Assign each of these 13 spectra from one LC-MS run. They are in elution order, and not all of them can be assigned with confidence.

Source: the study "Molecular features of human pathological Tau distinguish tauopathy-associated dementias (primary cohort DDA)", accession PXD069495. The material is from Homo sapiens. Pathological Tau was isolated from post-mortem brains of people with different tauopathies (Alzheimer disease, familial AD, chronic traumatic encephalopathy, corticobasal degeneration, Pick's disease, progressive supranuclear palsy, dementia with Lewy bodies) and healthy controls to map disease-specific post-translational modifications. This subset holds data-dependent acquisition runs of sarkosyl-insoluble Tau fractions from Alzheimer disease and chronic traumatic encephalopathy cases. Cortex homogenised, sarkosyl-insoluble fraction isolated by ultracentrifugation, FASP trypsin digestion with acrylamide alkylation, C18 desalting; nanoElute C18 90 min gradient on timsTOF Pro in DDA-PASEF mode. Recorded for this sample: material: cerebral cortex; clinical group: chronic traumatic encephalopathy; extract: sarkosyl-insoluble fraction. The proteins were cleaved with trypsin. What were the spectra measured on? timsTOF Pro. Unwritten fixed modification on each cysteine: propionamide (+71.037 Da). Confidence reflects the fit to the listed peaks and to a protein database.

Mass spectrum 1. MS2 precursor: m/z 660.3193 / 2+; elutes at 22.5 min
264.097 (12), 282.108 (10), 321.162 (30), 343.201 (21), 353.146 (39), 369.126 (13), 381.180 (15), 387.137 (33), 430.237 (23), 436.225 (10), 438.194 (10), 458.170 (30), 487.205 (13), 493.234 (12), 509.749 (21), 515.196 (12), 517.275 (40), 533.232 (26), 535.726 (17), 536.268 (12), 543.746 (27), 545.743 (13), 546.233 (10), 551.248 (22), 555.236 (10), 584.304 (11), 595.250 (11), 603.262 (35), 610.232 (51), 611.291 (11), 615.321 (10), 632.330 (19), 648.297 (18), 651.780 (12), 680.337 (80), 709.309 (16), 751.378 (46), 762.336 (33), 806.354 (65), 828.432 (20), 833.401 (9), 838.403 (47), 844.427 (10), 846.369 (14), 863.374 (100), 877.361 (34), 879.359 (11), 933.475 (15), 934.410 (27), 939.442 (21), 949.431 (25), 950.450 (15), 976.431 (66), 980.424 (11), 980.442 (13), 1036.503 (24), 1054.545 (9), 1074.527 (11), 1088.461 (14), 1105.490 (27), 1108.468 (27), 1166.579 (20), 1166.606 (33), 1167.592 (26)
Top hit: [-18.0106]-ETAPTSAYSSPAR (prob. 65%); or none of these (prob. 35%)
Matched peaks:
381.180 → b4
430.237 → y4
509.749 → y10-H2O 2+
517.275 → y5
551.248 → b6-H2O
680.337 → y6
751.378 → y7
838.403 → y8
939.442 → y9
1036.503 → y10

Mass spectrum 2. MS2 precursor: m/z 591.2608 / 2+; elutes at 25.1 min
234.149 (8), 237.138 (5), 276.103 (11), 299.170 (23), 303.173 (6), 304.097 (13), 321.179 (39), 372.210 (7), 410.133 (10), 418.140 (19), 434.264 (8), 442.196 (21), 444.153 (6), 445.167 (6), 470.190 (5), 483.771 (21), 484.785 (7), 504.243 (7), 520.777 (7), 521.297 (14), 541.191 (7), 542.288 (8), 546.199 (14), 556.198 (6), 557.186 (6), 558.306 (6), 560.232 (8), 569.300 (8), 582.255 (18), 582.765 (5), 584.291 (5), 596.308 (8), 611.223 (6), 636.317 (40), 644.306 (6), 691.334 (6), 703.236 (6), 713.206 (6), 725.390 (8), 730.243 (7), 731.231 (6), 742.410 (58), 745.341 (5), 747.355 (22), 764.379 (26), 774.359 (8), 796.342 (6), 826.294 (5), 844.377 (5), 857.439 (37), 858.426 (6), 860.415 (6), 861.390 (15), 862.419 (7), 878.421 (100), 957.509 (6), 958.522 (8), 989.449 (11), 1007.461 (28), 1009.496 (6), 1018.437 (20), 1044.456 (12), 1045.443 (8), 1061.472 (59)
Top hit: CENQDSISSK (prob. 99%)
Matched peaks:
234.149 → y2
276.103 → a2
304.097 → b2
321.179 → y3
418.140 → b3
434.264 → y4
445.167 → int. NQDS
504.243 → y9 2+
521.297 → y5
546.199 → b4
582.255 → p-H2O 2+
636.317 → y6
730.243 → b6-H2O
731.231 → b6-NH3
747.355 → y7-NH3
764.379 → y7
860.415 → y8-H2O
861.390 → y8-NH3
878.421 → y8
989.449 → y9-H2O
1007.461 → y9

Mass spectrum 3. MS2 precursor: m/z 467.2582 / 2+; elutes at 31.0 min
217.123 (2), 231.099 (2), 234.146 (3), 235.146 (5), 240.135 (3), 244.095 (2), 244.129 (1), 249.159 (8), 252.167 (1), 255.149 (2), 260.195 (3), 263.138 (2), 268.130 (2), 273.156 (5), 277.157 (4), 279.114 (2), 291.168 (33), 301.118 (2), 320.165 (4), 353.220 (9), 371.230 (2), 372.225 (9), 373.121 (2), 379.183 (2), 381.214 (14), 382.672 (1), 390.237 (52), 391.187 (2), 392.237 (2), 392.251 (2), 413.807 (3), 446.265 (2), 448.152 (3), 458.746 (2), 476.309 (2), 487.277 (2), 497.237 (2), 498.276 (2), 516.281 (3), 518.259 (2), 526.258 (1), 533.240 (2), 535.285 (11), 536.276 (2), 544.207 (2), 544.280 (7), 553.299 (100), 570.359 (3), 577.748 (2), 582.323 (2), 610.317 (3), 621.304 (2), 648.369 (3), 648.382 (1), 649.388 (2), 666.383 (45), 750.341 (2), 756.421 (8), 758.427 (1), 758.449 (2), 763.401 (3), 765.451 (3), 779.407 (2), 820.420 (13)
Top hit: [-18.0106]-EGVLYVGSK (prob. 75%); or none of these (prob. 25%)
Matched peaks:
234.146 → y2
235.146 → int. YV-CO
240.135 → a3
244.129 → int. VGS
263.138 → int. YV
268.130 → b3
273.156 → y3-H2O
277.157 → y5 2+
291.168 → y3
320.165 → int. YVG
353.220 → a4
372.225 → y4-H2O
381.214 → b4
390.237 → y4
458.746 → p-NH3 2+
516.281 → a5
535.285 → y5-H2O
536.276 → y5-NH3
544.280 → b5
553.299 → y5
648.369 → y6-H2O
666.383 → y6
765.451 → y7

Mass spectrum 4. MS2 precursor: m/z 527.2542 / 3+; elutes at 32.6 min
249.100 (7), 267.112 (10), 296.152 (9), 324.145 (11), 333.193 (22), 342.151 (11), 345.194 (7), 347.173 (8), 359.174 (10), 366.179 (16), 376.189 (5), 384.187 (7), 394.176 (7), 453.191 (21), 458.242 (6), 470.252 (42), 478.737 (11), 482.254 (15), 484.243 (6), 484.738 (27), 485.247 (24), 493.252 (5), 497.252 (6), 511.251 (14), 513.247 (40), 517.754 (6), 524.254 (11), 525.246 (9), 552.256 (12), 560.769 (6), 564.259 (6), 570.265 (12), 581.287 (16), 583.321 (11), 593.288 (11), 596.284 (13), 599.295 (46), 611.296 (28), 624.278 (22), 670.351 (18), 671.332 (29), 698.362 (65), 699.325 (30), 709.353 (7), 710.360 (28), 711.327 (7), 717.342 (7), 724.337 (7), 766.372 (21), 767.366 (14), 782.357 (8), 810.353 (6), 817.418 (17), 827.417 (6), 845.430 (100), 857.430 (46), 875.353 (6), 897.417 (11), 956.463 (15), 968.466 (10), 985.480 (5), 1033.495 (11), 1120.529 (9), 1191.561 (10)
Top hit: CTLASSEFSHEAVK (prob. 90%)
Matched peaks:
552.256 → y10-NH3 2+
560.769 → y10 2+
583.321 → y5
596.284 → y11 2+
670.351 → y6
817.418 → y7
1033.495 → y9
1120.529 → y10
1191.561 → y11

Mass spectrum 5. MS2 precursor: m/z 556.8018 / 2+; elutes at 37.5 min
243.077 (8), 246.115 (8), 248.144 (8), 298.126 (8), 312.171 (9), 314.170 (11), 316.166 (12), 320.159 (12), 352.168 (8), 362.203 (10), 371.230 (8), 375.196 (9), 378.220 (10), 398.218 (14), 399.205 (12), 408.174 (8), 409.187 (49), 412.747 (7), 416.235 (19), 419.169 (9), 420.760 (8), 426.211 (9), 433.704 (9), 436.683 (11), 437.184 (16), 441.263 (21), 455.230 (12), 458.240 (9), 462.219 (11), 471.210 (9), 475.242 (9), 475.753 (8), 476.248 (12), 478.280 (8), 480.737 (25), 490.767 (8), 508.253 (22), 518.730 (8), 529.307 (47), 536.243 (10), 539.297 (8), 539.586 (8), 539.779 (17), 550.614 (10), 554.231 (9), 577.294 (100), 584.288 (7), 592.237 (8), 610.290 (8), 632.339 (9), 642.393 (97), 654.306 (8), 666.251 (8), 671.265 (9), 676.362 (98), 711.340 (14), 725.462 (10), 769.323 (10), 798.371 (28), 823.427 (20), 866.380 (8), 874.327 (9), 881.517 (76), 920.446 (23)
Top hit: GCGT[-18.0106]VLLSGPR (prob. 85%); or none of these (prob. 15%)
Matched peaks:
312.171 → y3-NH3
371.230 → y7 2+
398.218 → y4-H2O
399.205 → y4-NH3
412.747 → y8 2+
441.263 → y9 2+
471.210 → b5
529.307 → y5
584.288 → b6
642.393 → y6
823.427 → b9-H2O
881.517 → y9

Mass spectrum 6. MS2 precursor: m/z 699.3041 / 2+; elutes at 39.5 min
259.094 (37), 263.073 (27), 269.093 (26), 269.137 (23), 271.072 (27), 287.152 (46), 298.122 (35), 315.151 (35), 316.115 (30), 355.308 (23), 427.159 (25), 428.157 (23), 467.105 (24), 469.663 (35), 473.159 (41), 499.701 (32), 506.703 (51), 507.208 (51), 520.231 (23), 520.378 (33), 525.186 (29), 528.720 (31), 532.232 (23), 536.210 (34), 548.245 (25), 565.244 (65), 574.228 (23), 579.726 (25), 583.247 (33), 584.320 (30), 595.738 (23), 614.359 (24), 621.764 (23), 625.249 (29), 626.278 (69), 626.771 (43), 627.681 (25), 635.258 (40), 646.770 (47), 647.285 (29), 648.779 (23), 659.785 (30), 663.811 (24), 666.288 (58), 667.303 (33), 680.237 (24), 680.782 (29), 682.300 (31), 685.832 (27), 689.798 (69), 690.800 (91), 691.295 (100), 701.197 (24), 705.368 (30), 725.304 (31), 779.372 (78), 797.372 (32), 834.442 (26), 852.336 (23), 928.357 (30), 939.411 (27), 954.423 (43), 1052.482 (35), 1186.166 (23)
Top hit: QWECLTSECR as its M+1 isotope (prob. 75%); or none of these (prob. 25%)
Matched peaks:
287.152 → a2
298.122 → b2-NH3
315.151 → b2
427.159 → b3-NH3
565.244 → y4
666.288 → y5
689.798 → p-H2O 2+
779.372 → y6

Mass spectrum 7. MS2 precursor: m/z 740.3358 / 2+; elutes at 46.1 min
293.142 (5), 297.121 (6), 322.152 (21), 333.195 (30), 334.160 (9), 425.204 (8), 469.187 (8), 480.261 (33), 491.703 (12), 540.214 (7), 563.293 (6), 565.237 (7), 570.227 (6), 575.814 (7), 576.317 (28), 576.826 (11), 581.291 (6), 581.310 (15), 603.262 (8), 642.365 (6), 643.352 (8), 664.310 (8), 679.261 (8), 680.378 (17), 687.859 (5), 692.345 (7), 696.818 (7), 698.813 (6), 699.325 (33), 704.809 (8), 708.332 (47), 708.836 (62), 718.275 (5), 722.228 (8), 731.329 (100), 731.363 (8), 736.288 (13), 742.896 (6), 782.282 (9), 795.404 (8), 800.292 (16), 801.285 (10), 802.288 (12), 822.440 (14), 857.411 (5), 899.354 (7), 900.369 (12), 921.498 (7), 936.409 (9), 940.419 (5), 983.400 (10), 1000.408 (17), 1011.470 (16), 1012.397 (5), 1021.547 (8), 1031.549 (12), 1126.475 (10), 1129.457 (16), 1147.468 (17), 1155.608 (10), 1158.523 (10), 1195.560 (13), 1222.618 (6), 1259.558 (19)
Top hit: [+27.9949]-AHTMTDDVTFWK (prob. 30%); or AHT[+27.9949]MTDDVTFWK (prob. 25%); or none of these (prob. 45%)
Matched peaks under the best match:
333.195 → y2
469.187 → b4
480.261 → y3
491.703 → b9-H2O 2+
563.293 → y4-H2O
565.237 → b10-H2O 2+
570.227 → b5
581.310 → y4
680.378 → y5
731.329 → p-H2O 2+
782.282 → b7-H2O
795.404 → y6
800.292 → b7
899.354 → b8
1000.408 → b9
1011.470 → y8
1129.457 → b10-H2O
1147.468 → b10

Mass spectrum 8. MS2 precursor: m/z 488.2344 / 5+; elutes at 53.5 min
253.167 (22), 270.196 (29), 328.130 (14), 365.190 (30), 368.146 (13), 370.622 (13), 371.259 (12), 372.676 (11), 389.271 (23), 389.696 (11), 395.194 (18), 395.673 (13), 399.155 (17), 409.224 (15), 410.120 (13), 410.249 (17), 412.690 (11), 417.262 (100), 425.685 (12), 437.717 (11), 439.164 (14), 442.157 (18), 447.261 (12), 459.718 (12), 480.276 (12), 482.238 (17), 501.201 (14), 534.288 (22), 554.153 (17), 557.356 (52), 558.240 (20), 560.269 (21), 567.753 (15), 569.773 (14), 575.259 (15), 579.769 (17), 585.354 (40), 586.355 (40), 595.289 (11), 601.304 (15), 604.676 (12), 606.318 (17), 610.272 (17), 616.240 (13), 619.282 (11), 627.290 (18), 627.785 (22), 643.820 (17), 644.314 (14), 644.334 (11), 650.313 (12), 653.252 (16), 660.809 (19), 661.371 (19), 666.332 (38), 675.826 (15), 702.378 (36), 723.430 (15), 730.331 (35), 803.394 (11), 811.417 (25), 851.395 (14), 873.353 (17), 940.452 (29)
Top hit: LRFPAED[-18.0106]EFPDLSAHNNHM[+15.9949]AK (prob. 45%); or LRFPAE[-18.0106]DEFPDLSAHNNHM[+15.9949]AK (prob. 40%); or none of these (prob. 15%)
Matched peaks under the best match:
253.167 → b2-NH3
270.196 → b2
365.190 → y3
389.271 → a3
409.224 → int. LSAH
417.262 → b3
425.685 → y7-NH3 2+
557.356 → a5
569.773 → y10 2+
575.259 → y15 3+
585.354 → b5
595.289 → y11-CH4SO 2+
627.290 → y11 2+
643.820 → y12-CH4SO 2+
650.313 → b11 2+
666.332 → y6-CH4SO
675.826 → y12 2+
730.331 → y6
803.394 → y7-CH4SO
811.417 → b7
940.452 → b8

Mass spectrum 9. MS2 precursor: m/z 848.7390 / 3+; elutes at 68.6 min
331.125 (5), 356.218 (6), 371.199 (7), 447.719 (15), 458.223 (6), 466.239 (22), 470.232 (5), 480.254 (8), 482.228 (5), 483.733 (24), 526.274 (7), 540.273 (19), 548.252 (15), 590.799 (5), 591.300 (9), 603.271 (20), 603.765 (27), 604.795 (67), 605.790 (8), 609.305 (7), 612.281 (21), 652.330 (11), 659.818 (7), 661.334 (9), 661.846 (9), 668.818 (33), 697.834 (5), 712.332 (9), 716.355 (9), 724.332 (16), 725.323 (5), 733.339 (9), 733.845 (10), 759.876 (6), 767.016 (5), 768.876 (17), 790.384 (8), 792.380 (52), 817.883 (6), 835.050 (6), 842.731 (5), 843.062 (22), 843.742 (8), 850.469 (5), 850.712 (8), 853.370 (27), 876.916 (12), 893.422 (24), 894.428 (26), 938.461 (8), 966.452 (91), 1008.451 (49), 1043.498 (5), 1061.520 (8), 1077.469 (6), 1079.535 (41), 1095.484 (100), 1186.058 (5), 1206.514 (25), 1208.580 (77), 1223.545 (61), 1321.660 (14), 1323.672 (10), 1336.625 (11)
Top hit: TIHQEDELIEIQSDTGT[-18.0106]WYQR (prob. 85%); or none of these (prob. 15%)
Matched peaks:
331.125 → int. QSD
356.218 → int. ELI
458.223 → int. EIQS
466.239 → y3
480.254 → b4
483.733 → b8 2+
540.273 → b9 2+
548.252 → y9 2+
603.271 → y10-H2O 2+
603.765 → y10-NH3 2+
604.795 → b10 2+
609.305 → b5
612.281 → y10 2+
652.330 → y4
659.818 → y11-H2O 2+
661.334 → b11 2+
668.818 → y11 2+
716.355 → b12-H2O 2+
724.332 → b6
733.339 → y12 2+
733.845 → y12 2+ isotope
759.876 → b13-H2O 2+
768.876 → b13 2+
792.380 → y6
817.883 → b14-NH3 2+
842.731 → p-H2O 3+
843.062 → p-NH3 3+
853.370 → b7
876.916 → b15 2+
893.422 → y7
894.428 → y7 isotope
938.461 → a8
966.452 → b8
1008.451 → y8
1061.520 → b9-H2O
1077.469 → y9-H2O
1079.535 → b9
1095.484 → y9
1206.514 → y10-NH3
1208.580 → b10
1223.545 → y10
1321.660 → b11
1336.625 → y11

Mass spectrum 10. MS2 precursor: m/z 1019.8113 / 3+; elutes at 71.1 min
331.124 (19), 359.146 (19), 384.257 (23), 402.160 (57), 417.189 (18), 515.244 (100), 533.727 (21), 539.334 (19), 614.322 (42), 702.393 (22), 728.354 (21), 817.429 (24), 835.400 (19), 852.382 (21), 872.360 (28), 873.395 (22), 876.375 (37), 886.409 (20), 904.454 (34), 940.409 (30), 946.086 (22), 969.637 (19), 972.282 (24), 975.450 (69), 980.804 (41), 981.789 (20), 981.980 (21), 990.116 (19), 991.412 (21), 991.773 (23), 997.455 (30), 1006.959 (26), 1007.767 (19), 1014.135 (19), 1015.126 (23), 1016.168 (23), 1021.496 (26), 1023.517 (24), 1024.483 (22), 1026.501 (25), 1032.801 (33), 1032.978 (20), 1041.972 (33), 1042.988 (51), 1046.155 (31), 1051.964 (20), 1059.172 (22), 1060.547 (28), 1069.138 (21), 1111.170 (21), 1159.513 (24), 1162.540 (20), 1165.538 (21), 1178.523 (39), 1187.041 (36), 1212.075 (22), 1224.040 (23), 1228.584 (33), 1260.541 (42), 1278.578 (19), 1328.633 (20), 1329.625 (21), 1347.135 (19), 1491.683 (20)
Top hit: SGDAAIVDM[+15.9949]VPGKPM[+31.9898]CVESFSDYPPLGR (prob. 35%); or none of these (prob. 65%)
Matched peaks:
331.124 → b4
402.160 → b5
515.244 → b6
539.334 → y5
614.322 → b7
702.393 → y6
817.429 → y7
852.382 → y14 2+
876.375 → b9
904.454 → y8
975.450 → b10
1014.135 → p-NH3 3+
1032.978 → y18-H2O 2+
1041.972 → y18 2+
1178.523 → b22 2+
1328.633 → y23 2+

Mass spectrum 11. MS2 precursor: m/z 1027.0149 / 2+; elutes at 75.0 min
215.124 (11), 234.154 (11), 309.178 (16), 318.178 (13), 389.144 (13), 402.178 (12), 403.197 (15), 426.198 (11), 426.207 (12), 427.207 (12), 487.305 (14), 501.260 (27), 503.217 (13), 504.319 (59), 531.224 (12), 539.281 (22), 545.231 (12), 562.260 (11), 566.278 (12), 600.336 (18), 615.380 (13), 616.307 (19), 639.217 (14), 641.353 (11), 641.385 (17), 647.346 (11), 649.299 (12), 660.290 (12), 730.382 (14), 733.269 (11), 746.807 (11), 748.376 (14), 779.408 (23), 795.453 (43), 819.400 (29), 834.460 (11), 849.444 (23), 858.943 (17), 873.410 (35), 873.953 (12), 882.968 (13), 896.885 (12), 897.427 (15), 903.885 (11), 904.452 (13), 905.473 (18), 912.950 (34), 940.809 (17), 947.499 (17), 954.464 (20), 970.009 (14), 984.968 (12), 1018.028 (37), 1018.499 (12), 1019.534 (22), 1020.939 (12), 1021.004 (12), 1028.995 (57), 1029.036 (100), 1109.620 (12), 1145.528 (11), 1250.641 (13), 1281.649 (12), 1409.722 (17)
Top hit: LDQCIQTGVDNPGHPFIK (prob. 99%)
Matched peaks:
426.198 → int. VDNP
504.319 → y4
531.224 → b4
641.385 → y5
795.453 → y7
873.410 → b7
897.427 → b16 2+
904.452 → y16-NH3 2+
912.950 → y16 2+
1018.499 → p-NH3 2+
1281.649 → y12
1409.722 → y13

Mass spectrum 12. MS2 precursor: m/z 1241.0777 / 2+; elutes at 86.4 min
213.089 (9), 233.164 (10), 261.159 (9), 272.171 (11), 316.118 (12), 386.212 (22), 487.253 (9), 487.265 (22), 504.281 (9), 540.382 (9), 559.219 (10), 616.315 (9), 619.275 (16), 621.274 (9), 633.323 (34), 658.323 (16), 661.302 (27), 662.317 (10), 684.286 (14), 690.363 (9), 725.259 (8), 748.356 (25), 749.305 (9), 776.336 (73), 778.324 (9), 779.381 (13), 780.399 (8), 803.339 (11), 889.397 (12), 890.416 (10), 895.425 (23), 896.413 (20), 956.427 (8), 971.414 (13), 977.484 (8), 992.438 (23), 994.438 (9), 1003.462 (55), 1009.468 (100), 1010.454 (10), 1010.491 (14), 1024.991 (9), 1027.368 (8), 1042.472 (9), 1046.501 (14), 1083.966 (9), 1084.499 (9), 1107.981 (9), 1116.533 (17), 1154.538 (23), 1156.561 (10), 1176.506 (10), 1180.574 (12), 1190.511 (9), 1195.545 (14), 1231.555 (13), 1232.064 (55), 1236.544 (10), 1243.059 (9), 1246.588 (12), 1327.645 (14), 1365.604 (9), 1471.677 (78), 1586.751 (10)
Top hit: TAFLAEDFNPEEINLDCTNPR as its M+1 isotope (prob. 65%); or TAFLAEDFN[+0.9840]PEEINLDCTNPR (prob. 25%)
Matched peaks under the best match:
233.164 → int. FL-CO
261.159 → int. FL
272.171 → y2
386.212 → y3
487.265 → y4
504.281 → b5
633.323 → b6
661.302 → y5
748.356 → b7
776.336 → y6
895.425 → b8
992.438 → b9-NH3
1003.462 → y8
1009.468 → b9
1116.533 → y9
1154.538 → y19 2+
1231.555 → p-H2O 2+
1232.064 → p-NH3 2+
1471.677 → y12

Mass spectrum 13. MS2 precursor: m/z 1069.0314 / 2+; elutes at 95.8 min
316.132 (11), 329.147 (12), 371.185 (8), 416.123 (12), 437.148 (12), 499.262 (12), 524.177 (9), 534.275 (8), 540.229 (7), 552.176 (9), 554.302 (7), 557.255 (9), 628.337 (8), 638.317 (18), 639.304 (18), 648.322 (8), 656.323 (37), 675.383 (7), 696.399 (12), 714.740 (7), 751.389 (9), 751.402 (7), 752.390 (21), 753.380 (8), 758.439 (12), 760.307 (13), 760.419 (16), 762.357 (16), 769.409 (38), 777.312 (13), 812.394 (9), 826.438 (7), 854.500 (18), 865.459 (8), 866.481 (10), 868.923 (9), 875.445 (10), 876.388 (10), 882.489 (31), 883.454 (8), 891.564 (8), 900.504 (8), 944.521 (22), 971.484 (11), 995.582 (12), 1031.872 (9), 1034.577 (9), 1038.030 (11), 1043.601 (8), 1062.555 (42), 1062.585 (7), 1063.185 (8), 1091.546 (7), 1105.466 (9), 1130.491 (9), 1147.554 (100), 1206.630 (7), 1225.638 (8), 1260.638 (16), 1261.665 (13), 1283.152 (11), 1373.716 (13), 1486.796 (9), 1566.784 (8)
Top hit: [+27.9949]-YMNSGPVVAM[+15.9949]VWEGLNVVK (prob. 40%); or none of these (prob. 60%)
Matched peaks:
437.148 → b3
524.177 → b4
758.439 → y7
760.307 → b7-NH3
777.312 → b7
876.388 → b8
944.521 → y8
1043.601 → y9
1261.665 → y11